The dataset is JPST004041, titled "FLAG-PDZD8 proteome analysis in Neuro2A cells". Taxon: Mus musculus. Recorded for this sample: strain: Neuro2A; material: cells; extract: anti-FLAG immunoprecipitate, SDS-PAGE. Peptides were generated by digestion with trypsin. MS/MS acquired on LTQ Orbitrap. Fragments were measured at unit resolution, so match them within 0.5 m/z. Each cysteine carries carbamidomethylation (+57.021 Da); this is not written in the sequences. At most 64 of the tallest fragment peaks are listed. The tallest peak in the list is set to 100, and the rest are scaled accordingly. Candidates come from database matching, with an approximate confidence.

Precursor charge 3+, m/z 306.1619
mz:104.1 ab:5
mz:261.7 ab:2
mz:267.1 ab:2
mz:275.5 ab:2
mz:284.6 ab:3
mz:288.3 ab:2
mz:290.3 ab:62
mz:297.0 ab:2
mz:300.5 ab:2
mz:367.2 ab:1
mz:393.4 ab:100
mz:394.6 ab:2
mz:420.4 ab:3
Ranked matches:
* MYRVYGK (prob. 75%)
* something unlisted (prob. 25%)
Fragment assignments:
275.5	b4++
367.2	y3
393.4	y6++